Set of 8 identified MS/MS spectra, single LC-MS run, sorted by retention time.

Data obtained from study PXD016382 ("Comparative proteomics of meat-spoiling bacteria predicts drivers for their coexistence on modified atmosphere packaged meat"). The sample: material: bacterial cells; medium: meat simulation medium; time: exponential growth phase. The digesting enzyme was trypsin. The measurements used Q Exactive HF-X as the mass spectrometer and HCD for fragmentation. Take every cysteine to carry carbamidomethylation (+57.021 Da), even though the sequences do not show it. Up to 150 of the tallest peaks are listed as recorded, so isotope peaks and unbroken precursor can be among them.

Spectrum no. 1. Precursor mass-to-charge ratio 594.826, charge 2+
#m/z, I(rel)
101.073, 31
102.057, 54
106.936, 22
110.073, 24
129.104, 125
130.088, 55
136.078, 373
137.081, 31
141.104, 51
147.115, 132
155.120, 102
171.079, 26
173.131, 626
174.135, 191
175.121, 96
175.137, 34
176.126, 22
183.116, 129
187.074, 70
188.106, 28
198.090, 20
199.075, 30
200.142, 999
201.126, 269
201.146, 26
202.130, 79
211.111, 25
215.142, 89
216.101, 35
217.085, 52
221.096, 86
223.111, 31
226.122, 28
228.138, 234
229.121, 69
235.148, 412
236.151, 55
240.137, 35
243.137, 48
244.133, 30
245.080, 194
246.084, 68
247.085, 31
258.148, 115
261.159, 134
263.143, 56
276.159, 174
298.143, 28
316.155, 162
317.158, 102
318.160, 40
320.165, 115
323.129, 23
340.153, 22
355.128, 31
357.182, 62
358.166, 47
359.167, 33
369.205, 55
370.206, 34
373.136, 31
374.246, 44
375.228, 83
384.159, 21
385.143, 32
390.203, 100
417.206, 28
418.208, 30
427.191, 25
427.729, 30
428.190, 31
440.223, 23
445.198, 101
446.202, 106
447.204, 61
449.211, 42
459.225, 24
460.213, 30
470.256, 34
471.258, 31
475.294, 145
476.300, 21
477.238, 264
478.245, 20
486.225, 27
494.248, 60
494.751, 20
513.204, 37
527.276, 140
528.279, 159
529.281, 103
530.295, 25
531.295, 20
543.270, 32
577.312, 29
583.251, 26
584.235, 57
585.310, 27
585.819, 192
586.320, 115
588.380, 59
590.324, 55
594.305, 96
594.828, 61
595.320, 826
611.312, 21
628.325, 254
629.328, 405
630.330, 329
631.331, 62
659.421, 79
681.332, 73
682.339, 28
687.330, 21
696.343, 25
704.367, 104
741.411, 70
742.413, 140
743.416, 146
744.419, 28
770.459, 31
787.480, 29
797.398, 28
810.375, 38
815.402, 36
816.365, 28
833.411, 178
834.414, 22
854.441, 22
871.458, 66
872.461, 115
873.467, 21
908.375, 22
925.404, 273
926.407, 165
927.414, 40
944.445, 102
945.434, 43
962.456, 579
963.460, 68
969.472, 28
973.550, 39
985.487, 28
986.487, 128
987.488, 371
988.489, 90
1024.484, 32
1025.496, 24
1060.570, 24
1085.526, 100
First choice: QSGEQAITINK
Chance of being right: 90%
Modified residues: none | Formula: C49H85N15O19 | Theoretical neutral mass: 1187.6146 Da | Protein: Divergent PAP2 family protein (BTBSAS_220013, A0A1D2L1H4)
Fragment matches: a1 = 101.073; immonium E = 102.057; y1-H2O = 129.104; y1-NH3 = 130.088; y1 = 147.115; a2 = 188.106; b2-H2O = 198.090; b2-NH3 = 199.075; b2 = 216.101; y2-NH3 = 244.133; y2 = 261.159; y3 = 374.246; b4-H2O = 384.159; b4-NH3 = 385.143; y4 = 475.294; y4 isotope = 476.300; b5-NH3 = 513.204; b6-H2O = 583.251; b6-NH3 = 584.235; parent-H2O++ = 585.819; parent-H2O++ isotope = 586.320; y5 = 588.380; parent++ = 594.828; y6 = 659.421; b7-H2O = 696.343; y7-NH3 = 770.459; y7 = 787.480; b8-H2O = 797.398; b8 = 815.402; y9 = 973.550; y10 = 1060.570
Likely co-fragmented peptide: SLDEITGTGHR/2 at m/z 593.31, with y1 = 175.121; b2 = 201.126; b3 = 316.155; y3 = 369.205; b4 = 445.198; y4 = 470.256; y5 = 527.276; y6 = 628.325; y7 = 741.411; y9 = 985.487

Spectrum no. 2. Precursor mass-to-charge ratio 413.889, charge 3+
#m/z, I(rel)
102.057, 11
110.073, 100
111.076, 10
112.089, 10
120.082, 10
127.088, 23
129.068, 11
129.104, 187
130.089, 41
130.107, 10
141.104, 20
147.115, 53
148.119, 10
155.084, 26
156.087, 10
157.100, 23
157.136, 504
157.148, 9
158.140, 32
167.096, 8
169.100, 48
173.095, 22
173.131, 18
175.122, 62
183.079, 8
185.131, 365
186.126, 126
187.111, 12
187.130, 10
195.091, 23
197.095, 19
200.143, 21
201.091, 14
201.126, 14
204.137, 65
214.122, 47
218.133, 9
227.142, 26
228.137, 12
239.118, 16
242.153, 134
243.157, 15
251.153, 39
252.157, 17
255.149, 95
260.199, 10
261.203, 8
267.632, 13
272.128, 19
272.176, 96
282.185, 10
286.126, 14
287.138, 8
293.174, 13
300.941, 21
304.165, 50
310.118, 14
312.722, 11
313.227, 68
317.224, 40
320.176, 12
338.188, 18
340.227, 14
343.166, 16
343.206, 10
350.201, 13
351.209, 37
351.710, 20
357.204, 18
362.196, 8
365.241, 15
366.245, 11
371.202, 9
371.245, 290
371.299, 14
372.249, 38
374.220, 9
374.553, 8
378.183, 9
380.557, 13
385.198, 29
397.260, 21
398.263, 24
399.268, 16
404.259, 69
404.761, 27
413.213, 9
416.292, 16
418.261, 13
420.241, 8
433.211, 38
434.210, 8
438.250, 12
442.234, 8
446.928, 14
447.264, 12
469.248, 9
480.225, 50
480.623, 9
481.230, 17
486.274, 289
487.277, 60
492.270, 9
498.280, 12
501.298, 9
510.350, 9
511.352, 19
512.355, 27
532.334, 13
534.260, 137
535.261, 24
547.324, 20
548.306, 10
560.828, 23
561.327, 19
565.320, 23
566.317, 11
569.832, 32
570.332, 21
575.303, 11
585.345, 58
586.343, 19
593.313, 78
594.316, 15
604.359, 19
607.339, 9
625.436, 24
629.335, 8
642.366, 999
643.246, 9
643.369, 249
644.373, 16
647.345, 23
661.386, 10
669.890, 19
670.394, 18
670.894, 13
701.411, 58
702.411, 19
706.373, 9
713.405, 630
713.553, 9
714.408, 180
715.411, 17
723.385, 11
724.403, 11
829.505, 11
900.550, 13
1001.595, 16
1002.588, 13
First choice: GHDIGLITEER
Chance of being right: 90%
Modified residues: none | Formula: C52H86N16O19 | Theoretical neutral mass: 1238.6255 Da | Protein: tRNA uridine 5-carboxymethylaminomethyl modification enzyme MnmG (trmF, A0A1D2KGJ1)
Fragment matches: immonium E = 102.057; immonium H = 110.073; immonium H isotope = 111.076; immonium R-NH3 = 112.089; a2 = 167.096; y1 = 175.122; b2 = 195.091; y4++ = 267.632; y2-NH3 = 287.138; y2 = 304.165; b3 = 310.118; y3 = 433.211; y3 isotope = 434.210; b5 = 480.225; b5 isotope = 481.230; y4 = 534.260; y4 isotope = 535.261; a6 = 565.320; b6-H2O = 575.303; b6 = 593.313; b6 isotope = 594.316; y5-H2O = 629.335; y5 = 647.345
Likely co-fragmented peptide: VNVSIHTAKPGMVIGK/4 at m/z 413.50, with y1 = 147.115; y2 = 204.137; b2 = 214.122; y3 = 317.224; y4 = 416.292; y6 = 604.359; y7 = 701.411; y8 = 829.505; y9 = 900.550; y10 = 1001.595

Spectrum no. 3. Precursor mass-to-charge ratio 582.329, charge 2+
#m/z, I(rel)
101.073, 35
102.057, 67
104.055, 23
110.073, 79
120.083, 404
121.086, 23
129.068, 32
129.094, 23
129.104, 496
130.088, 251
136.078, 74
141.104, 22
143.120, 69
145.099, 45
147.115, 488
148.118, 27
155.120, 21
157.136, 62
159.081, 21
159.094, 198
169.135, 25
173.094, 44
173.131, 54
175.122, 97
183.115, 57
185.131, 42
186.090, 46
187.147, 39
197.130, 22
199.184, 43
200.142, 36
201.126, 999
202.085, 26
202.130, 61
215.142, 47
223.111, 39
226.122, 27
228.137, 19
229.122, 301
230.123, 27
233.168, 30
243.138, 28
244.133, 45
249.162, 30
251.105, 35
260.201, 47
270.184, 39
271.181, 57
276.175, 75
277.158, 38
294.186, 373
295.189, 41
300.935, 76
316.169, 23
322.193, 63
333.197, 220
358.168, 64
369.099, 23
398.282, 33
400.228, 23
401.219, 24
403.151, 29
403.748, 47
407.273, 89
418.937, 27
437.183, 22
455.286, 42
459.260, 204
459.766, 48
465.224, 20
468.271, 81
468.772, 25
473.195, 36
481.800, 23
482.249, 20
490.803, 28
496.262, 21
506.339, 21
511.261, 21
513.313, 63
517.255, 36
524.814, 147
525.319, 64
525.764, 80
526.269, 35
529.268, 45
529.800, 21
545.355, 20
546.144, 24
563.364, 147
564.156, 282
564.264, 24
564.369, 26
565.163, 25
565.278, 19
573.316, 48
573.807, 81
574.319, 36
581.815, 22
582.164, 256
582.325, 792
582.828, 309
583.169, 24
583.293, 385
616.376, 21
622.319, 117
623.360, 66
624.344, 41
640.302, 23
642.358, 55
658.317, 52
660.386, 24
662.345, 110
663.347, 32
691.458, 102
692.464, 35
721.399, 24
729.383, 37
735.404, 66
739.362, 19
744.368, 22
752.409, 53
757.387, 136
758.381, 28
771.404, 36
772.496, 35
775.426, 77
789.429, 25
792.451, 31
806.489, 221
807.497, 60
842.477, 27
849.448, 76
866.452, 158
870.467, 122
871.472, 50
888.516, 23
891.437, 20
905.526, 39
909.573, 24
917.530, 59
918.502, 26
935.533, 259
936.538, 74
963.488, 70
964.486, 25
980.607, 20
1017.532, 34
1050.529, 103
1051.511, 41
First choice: DLEDKGVIFK
Chance of being right: 99%
Modified residues: none | Formula: C53H86N12O17 | Theoretical neutral mass: 1162.6234 Da | Protein: Fe-S cluster assembly protein SufB (sufB, A0A1D2KL64)
Fragment matches: immonium E = 102.057; immonium F = 120.083; immonium F isotope = 121.086; y1-H2O = 129.104; y1-NH3 = 130.088; y1 = 147.115; y1 isotope = 148.118; a2 = 201.126; a2 isotope = 202.130; internal LE-CO = 215.142; b2 = 229.122; b2 isotope = 230.123; internal LE = 243.138; internal DK = 244.133; internal GVI = 270.184; y2-H2O = 276.175; y2-NH3 = 277.158; y2 = 294.186; y2 isotope = 295.189; b3 = 358.168; internal KGVI = 398.282; internal DKGV = 400.228; y7++ = 403.748; y3 = 407.273; y8-H2O++ = 459.260; y8-H2O++ isotope = 459.766; y8++ = 468.271; y8++ isotope = 468.772; b4 = 473.195; y4 = 506.339; y9++ = 524.814; y9++ isotope = 525.319; y5 = 563.364; y5 isotope = 564.369; parent++ = 582.325; parent++ isotope = 582.828; b6-H2O = 640.302; b6 = 658.317; y6 = 691.458; y6 isotope = 692.464; b7 = 757.387; y7 = 806.489; y7 isotope = 807.497; a8 = 842.477; b8 = 870.467; b8 isotope = 871.472; y8-H2O = 917.530; y8-NH3 = 918.502; y8 = 935.533; y8 isotope = 936.538; b9 = 1017.532

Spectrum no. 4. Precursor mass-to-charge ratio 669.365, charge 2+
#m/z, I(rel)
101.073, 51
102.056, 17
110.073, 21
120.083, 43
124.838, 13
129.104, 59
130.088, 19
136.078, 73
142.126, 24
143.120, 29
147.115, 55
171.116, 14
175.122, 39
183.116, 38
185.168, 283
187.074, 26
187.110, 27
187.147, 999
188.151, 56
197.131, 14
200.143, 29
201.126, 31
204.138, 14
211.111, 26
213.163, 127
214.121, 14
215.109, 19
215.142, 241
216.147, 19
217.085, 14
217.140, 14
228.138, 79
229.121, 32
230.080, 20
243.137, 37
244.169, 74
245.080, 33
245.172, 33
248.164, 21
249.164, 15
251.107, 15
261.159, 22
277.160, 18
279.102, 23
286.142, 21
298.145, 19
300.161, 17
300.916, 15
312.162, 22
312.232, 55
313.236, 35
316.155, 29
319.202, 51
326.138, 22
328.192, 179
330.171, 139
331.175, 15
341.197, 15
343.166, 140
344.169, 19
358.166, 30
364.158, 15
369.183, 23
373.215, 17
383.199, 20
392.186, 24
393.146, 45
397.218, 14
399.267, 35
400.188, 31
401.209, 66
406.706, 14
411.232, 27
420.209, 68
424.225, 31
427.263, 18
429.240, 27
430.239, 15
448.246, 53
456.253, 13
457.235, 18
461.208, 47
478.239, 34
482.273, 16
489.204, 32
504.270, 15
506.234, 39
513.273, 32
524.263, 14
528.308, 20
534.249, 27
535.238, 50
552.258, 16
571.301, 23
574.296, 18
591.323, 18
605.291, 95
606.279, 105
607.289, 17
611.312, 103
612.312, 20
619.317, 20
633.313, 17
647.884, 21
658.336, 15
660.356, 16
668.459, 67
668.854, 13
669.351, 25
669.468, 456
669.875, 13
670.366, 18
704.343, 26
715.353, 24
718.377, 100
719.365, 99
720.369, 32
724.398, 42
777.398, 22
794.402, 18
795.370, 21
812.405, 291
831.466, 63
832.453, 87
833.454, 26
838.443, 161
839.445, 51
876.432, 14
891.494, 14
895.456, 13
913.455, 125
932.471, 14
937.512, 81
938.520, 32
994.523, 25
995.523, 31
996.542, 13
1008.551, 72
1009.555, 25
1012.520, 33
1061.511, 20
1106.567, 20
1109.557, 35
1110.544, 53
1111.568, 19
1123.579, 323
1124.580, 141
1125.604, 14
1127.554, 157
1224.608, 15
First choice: TIDAVNIYEATK
Chance of being right: 90%
Modified residues: none | Formula: C59H96N14O21 | Theoretical neutral mass: 1336.6874 Da | Protein: Ribonuclease HII (rnhB, A0A1D2LY78)
Fragment matches: immonium E = 102.056; y1-H2O = 129.104; y1-NH3 = 130.088; immonium Y = 136.078; y1 = 147.115; a2 = 187.147; a2 isotope = 188.151; b2-H2O = 197.131; b2 = 215.142; b2 isotope = 216.147; y2 = 248.164; internal DAV = 286.142; internal IDA = 300.161; b3-H2O = 312.162; y3 = 319.202; b3 = 330.171; b3 isotope = 331.175; internal YEA = 364.158; a4 = 373.215; b4-H2O = 383.199; internal DAVN = 400.188; b4 = 401.209; y4 = 448.246; b5-H2O = 482.273; y5 = 611.312; y5 isotope = 612.312; parent-H2O++ = 660.356; y6 = 724.398; y7 = 838.443; y7 isotope = 839.445; y8 = 937.512; y8 isotope = 938.520; y9 = 1008.551; y9 isotope = 1009.555; y10 = 1123.579; y10 isotope = 1124.580
Likely co-fragmented peptide: LNDYLIANNMR/2 at m/z 668.85, with y1 = 175.122; b2 = 228.138; b3 = 343.166; y3 = 420.209; b4 = 506.234; y4 = 534.249; y5 = 605.291; b5 = 619.317; y6 = 718.377; y7 = 831.466; y8 = 994.523; y9 = 1109.557

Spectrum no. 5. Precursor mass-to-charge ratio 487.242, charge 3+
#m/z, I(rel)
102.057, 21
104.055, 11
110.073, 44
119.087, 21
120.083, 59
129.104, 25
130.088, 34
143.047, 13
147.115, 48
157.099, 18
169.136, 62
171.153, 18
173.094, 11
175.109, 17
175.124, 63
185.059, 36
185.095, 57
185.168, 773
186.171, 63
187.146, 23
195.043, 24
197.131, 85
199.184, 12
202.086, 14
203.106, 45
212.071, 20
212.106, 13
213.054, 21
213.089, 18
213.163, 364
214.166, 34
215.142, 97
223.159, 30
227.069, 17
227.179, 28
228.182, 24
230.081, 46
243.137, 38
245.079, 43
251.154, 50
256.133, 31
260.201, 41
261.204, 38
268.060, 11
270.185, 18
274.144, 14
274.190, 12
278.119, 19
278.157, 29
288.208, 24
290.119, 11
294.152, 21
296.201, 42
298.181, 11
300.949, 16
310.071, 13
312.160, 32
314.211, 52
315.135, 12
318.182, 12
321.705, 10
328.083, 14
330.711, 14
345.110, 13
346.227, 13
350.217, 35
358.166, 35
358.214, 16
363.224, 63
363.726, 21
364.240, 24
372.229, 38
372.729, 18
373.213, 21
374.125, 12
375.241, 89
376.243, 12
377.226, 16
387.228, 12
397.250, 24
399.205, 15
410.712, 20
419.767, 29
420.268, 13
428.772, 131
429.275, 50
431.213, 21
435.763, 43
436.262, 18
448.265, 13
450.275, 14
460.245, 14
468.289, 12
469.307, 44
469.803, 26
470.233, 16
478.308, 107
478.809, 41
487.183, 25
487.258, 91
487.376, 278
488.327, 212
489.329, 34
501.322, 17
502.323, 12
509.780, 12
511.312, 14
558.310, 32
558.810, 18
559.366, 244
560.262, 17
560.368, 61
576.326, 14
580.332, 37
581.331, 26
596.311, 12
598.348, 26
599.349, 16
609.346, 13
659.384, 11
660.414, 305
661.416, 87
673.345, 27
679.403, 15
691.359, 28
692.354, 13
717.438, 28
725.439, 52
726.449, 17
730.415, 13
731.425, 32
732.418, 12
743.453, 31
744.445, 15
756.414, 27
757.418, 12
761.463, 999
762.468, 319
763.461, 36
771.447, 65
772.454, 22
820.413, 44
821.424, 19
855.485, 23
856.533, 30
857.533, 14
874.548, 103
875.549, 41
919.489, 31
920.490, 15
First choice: DNDPVVFLEHM(+15.99)K
Chance of being right: 90%
Modified residues: oxidation on M11 | Formula: C64H98N16O21S | Theoretical neutral mass: 1458.6813 Da
Fragment matches: immonium E = 102.057; immonium M = 104.055; immonium H = 110.073; immonium F = 120.083; y1-H2O = 129.104; y1-NH3 = 130.088; y1 = 147.115; a2 = 202.086; b2-H2O = 212.071; b2-NH3 = 213.054; b2 = 230.081; y2 = 294.152; b3-NH3 = 328.083; b3 = 345.110; y6++ = 410.712; y3 = 431.213; y7++ = 460.245; y8++ = 509.780; y9++ = 558.310; y9++ isotope = 558.810; y4 = 560.262; y5-CH4SO = 609.346; y5 = 673.345; y6-CH4SO = 756.414; y6-CH4SO isotope = 757.418; y6 = 820.413; y7-CH4SO = 855.485; y7 = 919.489; y7 isotope = 920.490

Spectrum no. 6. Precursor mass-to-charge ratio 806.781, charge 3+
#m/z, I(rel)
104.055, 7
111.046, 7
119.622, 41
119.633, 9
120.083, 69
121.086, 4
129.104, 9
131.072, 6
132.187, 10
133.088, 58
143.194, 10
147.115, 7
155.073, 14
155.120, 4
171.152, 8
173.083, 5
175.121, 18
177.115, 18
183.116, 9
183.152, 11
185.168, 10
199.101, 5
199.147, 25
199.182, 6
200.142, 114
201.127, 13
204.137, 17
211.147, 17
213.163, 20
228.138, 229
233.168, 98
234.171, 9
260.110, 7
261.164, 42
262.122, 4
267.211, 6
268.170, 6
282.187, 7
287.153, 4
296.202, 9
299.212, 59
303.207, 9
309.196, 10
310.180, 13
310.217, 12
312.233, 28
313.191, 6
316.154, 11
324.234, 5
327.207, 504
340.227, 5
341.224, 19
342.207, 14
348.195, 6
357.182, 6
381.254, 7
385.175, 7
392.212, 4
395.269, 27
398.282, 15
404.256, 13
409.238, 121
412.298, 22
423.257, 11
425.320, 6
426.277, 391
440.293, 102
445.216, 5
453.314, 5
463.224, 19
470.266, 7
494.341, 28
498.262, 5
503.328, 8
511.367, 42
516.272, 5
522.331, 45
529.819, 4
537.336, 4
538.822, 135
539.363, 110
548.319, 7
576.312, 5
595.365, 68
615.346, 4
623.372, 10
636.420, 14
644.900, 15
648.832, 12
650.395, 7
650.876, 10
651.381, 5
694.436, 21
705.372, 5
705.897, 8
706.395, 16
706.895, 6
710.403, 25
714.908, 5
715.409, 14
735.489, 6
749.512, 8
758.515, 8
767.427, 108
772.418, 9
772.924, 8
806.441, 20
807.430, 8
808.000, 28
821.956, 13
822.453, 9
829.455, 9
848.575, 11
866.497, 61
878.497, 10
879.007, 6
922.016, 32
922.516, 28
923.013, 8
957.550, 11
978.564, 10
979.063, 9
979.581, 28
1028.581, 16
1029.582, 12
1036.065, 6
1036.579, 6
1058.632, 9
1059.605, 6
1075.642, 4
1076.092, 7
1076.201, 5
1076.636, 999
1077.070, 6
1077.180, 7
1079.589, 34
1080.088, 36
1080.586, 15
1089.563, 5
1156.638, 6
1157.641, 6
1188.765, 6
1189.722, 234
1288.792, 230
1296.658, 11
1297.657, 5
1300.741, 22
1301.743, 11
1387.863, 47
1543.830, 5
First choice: FLSDISLVDQPFVKNPDVTVGK
Chance of being right: 90%
Modified residues: none | Formula: C111H176N26O34 | Theoretical neutral mass: 2417.2842 Da | Protein: Elongation factor Ts (tsf, A0A1D2K631)
Fragment matches: immonium F = 120.083; immonium F isotope = 121.086; y1-H2O = 129.104; y1 = 147.115; y2 = 204.137; a2 = 233.168; a2 isotope = 234.171; b2 = 261.164; y3 = 303.207; b3 = 348.195; y4 = 404.256; b4-H2O = 445.216; b4 = 463.224; y5 = 503.328; a5 = 548.319; b5 = 576.312; y12++ = 650.876; y12++ isotope = 651.381; y13-H2O++ = 705.897; y13-NH3++ = 706.395; y13-NH3++ isotope = 706.895; y13++ = 714.908; y7 = 715.409; y14++ = 772.418; y14++ isotope = 772.924; y15++ = 821.956; y15++ isotope = 822.453; y8 = 829.455; y16++ = 878.497; y16++ isotope = 879.007; y17++ = 922.016; y17++ isotope = 922.516; y17++ 2nd isotope = 923.013; y9 = 957.550; y18++ = 978.564; y18++ isotope = 979.063; y19++ = 1036.065; y20++ = 1079.589; y20++ isotope = 1080.088; y20++ 2nd isotope = 1080.586; y12 = 1300.741; y12 isotope = 1301.743; y14 = 1543.830

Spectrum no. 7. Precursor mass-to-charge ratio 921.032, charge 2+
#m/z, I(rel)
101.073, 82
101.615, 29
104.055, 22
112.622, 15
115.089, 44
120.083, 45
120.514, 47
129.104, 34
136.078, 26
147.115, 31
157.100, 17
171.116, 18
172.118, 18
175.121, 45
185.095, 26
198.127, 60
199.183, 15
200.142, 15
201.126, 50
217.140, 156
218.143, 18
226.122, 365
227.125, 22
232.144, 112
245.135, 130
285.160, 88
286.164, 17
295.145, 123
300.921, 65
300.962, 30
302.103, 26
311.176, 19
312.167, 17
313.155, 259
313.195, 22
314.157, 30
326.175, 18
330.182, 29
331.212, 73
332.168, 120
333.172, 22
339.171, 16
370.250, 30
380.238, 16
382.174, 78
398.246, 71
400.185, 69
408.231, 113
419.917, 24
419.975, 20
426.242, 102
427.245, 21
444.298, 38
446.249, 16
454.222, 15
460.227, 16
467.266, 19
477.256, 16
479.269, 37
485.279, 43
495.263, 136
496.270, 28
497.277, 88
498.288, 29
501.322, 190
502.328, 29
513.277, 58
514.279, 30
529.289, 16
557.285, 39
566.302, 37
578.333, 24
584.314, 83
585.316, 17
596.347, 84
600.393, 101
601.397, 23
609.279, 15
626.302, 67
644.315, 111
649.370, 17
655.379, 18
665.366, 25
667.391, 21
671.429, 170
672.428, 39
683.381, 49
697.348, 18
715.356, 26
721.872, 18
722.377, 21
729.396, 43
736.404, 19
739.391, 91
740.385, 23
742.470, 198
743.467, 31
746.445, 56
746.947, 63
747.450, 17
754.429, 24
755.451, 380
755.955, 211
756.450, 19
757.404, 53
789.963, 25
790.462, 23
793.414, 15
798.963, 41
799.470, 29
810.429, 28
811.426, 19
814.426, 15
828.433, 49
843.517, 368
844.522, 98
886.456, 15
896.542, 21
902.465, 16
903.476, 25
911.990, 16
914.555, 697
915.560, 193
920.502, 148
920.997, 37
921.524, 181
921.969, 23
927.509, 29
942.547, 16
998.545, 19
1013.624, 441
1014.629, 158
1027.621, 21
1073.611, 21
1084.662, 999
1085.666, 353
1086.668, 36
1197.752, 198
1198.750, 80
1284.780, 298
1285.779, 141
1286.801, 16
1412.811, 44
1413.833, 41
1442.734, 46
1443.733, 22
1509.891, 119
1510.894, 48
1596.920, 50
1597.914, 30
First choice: MISPQSIAVATAAVGLVGR
Chance of being right: 99%
Modified residues: none | Formula: C80H141N23O24S | Theoretical neutral mass: 1840.0241 Da | Protein: L-lactate permease (lctP, A0A2X0QCT8)
Fragment matches: immonium Q = 101.073; immonium M = 104.055; internal VG-CO = 129.104; internal VG = 157.100; internal AV = 171.116; y1 = 175.121; internal SP = 185.095; internal PQ-CO = 198.127; internal IS = 201.126; a2 = 217.140; a2 isotope = 218.143; internal PQ = 226.122; internal PQ isotope = 227.125; y2 = 232.144; b2 = 245.135; internal SPQ-H2O = 295.145; internal SPQ = 313.155; internal SPQ isotope = 314.157; y3 = 331.212; b3 = 332.168; b3 isotope = 333.172; internal SPQS = 400.185; internal ISPQ = 426.242; internal ISPQ isotope = 427.245; y4 = 444.298; internal PQSIA = 497.277; y5 = 501.322; y5 isotope = 502.328; a5 = 529.289; b5 = 557.285; internal PQSIAV = 596.347; y6 = 600.393; y6 isotope = 601.397; b6-H2O = 626.302; b6 = 644.315; y7 = 671.429; y7 isotope = 672.428; b7-H2O = 739.391; y8 = 742.470; y8 isotope = 743.467; y16-H2O++ = 746.445; y16-H2O++ isotope = 746.947; y16-H2O++ 2nd isotope = 747.450; y16++ = 755.451; y16++ isotope = 755.955; y16++ 2nd isotope = 756.450; b7 = 757.404; y17-H2O++ = 789.963; y17-H2O++ isotope = 790.462; y17++ = 798.963; y17++ isotope = 799.470; b8-H2O = 810.429; b8-H2O isotope = 811.426; b8 = 828.433; y9 = 843.517; y9 isotope = 844.522; y10-H2O = 896.542; y10 = 914.555; y10 isotope = 915.560; b9 = 927.509; b10 = 998.545; y11 = 1013.624; y11 isotope = 1014.629; y12 = 1084.662; y12 isotope = 1085.666; y12 2nd isotope = 1086.668; y13 = 1197.752; y13 isotope = 1198.750; y14 = 1284.780; y14 isotope = 1285.779; y16 = 1509.891; y16 isotope = 1510.894; y17 = 1596.920; y17 isotope = 1597.914

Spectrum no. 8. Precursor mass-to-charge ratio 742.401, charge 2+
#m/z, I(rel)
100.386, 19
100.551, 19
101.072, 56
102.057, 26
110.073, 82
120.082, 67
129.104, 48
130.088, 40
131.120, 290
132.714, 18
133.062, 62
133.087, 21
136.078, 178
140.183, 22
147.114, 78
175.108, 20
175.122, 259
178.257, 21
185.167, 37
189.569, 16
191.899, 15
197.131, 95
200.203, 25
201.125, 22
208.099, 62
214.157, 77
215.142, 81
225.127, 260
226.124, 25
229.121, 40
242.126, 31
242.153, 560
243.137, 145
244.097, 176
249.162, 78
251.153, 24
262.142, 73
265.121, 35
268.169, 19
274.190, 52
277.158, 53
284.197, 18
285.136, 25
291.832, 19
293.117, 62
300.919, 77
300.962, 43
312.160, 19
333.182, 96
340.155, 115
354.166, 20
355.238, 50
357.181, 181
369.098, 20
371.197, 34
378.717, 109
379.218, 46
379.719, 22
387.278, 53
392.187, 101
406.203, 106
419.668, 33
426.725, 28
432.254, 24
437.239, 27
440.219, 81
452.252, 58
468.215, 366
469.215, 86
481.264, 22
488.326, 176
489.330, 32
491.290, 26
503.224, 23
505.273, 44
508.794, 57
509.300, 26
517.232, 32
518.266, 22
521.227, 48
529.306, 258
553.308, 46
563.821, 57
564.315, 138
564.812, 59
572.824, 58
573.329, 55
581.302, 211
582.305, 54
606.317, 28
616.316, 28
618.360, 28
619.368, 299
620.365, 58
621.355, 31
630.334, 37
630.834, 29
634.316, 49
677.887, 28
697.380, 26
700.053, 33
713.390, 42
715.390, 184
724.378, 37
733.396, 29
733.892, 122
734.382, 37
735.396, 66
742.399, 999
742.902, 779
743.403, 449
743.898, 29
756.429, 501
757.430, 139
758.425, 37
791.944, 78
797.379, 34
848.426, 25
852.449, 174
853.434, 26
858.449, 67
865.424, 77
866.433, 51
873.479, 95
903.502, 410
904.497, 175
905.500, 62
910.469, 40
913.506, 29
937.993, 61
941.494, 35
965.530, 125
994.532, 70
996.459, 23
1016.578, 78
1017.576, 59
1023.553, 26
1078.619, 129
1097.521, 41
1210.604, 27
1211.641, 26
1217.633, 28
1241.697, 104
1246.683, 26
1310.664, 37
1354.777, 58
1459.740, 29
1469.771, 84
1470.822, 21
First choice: (-17.03)-QLDQLFHMTLVR
Chance of being right: 99%
Modified residues: cyclisation to pyroglutamate on the N-terminus | Formula: C67H106N18O18S | Theoretical neutral mass: 1482.7653 Da | Protein: Uncharacterized protein (BTBSAS_30036, A0A1D2JQY4)
Fragment matches: immonium Q = 101.072; immonium H = 110.073; immonium F = 120.082; y1 = 175.122; a2 = 197.131; internal LD-CO = 201.125; b2-NH3 = 208.099; internal QL-CO = 214.157; internal TL = 215.142; b2 = 225.127; internal LD = 229.121; internal QL = 242.153; internal DQ = 244.097; y2 = 274.190; internal FH = 285.136; a3 = 312.160; b3 = 340.155; internal LDQ = 357.181; y6++ = 378.717; y6++ isotope = 379.218; y6++ 2nd isotope = 379.719; y3 = 387.278; a4 = 440.219; y7++ = 452.252; b4 = 468.215; b4 isotope = 469.215; y4 = 488.326; y4 isotope = 489.330; y8++ = 508.794; y8++ isotope = 509.300; internal FHMT = 517.232; a5 = 553.308; y9-H2O++ = 563.821; y9-NH3++ = 564.315; y9-NH3++ isotope = 564.812; y9++ = 572.824; y9++ isotope = 573.329; b5 = 581.302; b5 isotope = 582.305; y5 = 619.368; y10++ = 630.334; y10++ isotope = 630.834; y11-H2O++ = 677.887; parent-H2O++ = 733.396; parent-NH3++ = 733.892; parent++ = 742.399; parent++ isotope = 742.902; parent++ 2nd isotope = 743.403; parent++ 3rd isotope = 743.898; y6 = 756.429; y6 isotope = 757.430; b7 = 865.424; b7 isotope = 866.433; y7 = 903.502; y7 isotope = 904.497; y7 2nd isotope = 905.500; b8 = 996.459; y8 = 1016.578; y8 isotope = 1017.576; b9 = 1097.521; b10 = 1210.604